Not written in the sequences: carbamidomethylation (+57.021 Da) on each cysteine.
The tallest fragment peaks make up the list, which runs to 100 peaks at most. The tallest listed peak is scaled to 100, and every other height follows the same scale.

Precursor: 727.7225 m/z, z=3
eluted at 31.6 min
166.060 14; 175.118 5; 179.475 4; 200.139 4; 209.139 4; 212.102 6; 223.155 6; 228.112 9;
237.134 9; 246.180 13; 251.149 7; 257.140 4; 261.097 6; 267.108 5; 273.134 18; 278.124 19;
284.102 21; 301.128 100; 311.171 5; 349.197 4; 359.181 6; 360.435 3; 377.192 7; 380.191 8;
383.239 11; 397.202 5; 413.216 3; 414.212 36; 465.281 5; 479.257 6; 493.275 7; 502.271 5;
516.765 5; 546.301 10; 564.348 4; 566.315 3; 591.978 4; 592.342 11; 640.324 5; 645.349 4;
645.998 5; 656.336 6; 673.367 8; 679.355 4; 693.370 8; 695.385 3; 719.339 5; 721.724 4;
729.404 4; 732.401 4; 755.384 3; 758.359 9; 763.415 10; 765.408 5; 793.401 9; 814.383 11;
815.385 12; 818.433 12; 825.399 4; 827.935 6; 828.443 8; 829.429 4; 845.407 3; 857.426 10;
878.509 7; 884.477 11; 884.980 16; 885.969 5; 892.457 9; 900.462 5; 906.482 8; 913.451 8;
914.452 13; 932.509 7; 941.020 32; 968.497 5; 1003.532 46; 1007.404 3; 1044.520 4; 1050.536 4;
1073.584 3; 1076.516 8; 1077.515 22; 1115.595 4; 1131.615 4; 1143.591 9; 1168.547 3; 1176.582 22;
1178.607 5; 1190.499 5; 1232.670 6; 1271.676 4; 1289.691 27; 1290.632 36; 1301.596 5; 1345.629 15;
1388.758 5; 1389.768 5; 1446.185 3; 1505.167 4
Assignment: YHLLEHVGTKPNVFYHVK
Probability correct: 99%
Elemental formula: C104H153N27O25 | Calculated mass: 2180.1531 Da | Explained intensity: 57% | Bonds covered: 15 of 17 | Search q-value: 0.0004 | Specificity: one end was not made by the enzyme
Marked peaks:
| m/z | ion |
|---|---|
| 209.14 | internal-HV-CO |
| 212.10 | internal-PN |
| 223.16 | internal-HL-CO |
| 237.13 | internal-HV |
| 246.18 | y2 |
| 251.15 | internal-HL |
| 267.11 | internal-EH |
| 273.13 | a2 |
| 301.13 | b2 |
| 311.17 | internal-PNV |
| 380.19 | internal-LEH |
| 383.24 | y3 |
| 397.20 | b6++ |
| 414.21 | b3 |
| 479.26 | internal-LEHV |
| 493.28 | internal-HLLE |
| 502.27 | y8++ |
| 516.77 | b9-H2O++ |
| 546.30 | y4 |
| 566.32 | y9++ |
| 645.35 | y11++ |
| 656.34 | b5 |
| 673.37 | y17+++ |
| 693.37 | y5 |
| 721.72 | precursor-H2O+++ |
| 758.36 | internal-PNVFYH |
| 763.42 | y13++ |
| 793.40 | b6 |
| 818.43 | b14++ |
| 827.94 | y14++ |
| 828.44 | y14++ isotope |
| 884.48 | y15++ |
| 884.98 | y15++ isotope |
| 892.46 | b7 |
| 906.48 | y7 |
| 932.51 | y16-NH3++ |
| 941.02 | y16++ |
| 968.50 | b16++ |
| 1003.53 | y8 |
| 1050.54 | b9 |
| 1131.62 | y9 |
| 1232.67 | y10 |
| 1271.68 | y11-H2O |
| 1289.69 | y11 |
| 1388.76 | y12 |
| 1389.77 | y12 isotope |

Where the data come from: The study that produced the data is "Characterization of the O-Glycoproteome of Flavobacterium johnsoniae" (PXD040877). Sampled organism(s): Flavobacterium johnsoniae UW101. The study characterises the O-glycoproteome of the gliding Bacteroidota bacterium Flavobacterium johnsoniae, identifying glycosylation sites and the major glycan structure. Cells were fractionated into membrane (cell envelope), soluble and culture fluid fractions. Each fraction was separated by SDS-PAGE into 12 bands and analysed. Experimental condition: strain: UW101; extract: SDS-PAGE gel bands, trypsin digest. Proteins were proteolysed with trypsin. The instrument in this experiment was Orbitrap Fusion Lumos.